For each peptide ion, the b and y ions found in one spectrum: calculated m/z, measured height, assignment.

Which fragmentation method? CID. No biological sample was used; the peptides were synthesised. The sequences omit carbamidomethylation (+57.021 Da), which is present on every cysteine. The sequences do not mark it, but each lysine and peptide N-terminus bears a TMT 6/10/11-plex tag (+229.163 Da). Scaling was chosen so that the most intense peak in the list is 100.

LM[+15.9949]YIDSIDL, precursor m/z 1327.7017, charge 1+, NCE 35
490.290 <4.0> b2; 653.353 <8.0> b3;
675.356 <1.0> y6; 766.437 <18.0> b4;
881.464 <70.0> b5; 968.496 <27.0> b6;
1081.580 <50.0> b7; 1196.607 <100.0> b8

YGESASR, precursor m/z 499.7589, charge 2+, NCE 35
175.119 <26.0> y1; 262.151 <4.0> y2;
333.188 <7.0> y3; 393.234 <18.0> b1;
420.220 <96.0> y4; 450.255 <15.0> b2;
549.263 <4.0> y5; 579.298 <100.0> b3;
606.284 <45.0> y6; 666.330 <32.0> b4;
737.367 <62.0> b5; 824.399 <59.0> b6

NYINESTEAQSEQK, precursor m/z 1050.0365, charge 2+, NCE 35
344.213 <39.1> b1; 376.276 <14.1> y1;
504.334 <25.0> y2; 507.276 <73.4> b2;
618.817 <1.6> y9^2+; 620.361 <62.5> b3;
633.377 <21.9> y3; 683.338 <7.8> y10^2+;
720.409 <76.6> y4; 734.403 <64.1> b4;
740.360 <6.2> y11^2+; 848.468 <39.1> y5;
863.446 <100.0> b5; 878.434 <4.7> y13^2+;
919.505 <92.2> y6; 950.478 <46.9> b6;
1051.526 <12.5> b7; 1149.595 <21.9> y8;
1180.568 <46.9> b8; 1236.627 <71.9> y9;
1251.605 <39.1> b9; 1365.670 <20.3> y10;
1379.664 <50.0> b10; 1466.696 <1.6> b11;
1479.712 <40.6> y11; 1592.797 <14.1> y12;
1595.739 <17.2> b12; 1723.797 <20.3> b13;
1755.860 <7.8> y13

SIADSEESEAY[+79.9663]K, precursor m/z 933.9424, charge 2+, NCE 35
317.202 <7.0> b1; 376.276 <15.0> y1;
430.286 <16.0> b2; 501.323 <11.0> b3;
518.234 <2.0> y6^2+; 616.350 <100.0> b4;
619.305 <10.0> y2; 690.343 <35.0> y3;
703.382 <9.0> b5; 775.845 <2.0> y11^2+;
819.385 <2.0> y4; 832.425 <26.0> b6;
906.417 <35.0> y5; 961.468 <32.0> b7;
1035.460 <2.0> y6; 1048.500 <7.0> b8;
1177.542 <25.0> b9; 1248.579 <12.0> b10;
1251.534 <88.0> y8; 1366.561 <14.0> y9;
1437.598 <12.0> y10; 1491.609 <11.0> b11;
1550.682 <5.0> y11